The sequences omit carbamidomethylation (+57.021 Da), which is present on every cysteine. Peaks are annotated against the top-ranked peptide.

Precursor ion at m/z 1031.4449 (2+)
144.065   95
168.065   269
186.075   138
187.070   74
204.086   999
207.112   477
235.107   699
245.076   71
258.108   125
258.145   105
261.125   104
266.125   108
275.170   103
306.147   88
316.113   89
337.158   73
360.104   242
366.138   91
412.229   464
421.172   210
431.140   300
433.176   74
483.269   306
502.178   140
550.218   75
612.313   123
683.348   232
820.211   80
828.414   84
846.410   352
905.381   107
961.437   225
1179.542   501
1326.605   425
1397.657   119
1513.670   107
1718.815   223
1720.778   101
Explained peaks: y2 +QK 275.170, y3 +H 412.229, y4 +A 483.269, y5 +E 612.313, y6 +A 683.348, y7 +Y 846.410, y8 +D 961.437, y10 +FA 1179.542, y11 +F 1326.605, y12 +A 1397.657, b2 +YA 235.107, b3 +A 306.147, b4 +D 421.172, b5 +E 550.218, y2-NH3 258.145, y7-H2O 828.414, y16-H2O²⁺ 905.381, a2 207.112, internal-AD 187.070, internal-DE 245.076, internal-AAD 258.108, internal-HQ 266.125, internal-ADE 316.113, internal-DED 360.104, internal-ADED 431.140
Suggested sequence: YAADEDAFFADYAEAHQK - 99%
Chemical formula: C93H124N22O32
Theoretical neutral mass: 2060.8752 Da
Explained intensity: 70%
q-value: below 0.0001
Source protein: L-ascorbate peroxidase (apx1, Q76LA8)
Species: Glycine max
Stretches of unproven order: Y1-A2, F9-A10, Q17-K18

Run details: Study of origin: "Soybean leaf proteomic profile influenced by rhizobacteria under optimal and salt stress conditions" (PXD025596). Source organism: Glycine max. Sample details: material: leaf; setting: growth chamber, vermiculite; time: 28 days after planting. Digestion was done with trypsin. Instrument | Q Exactive HF.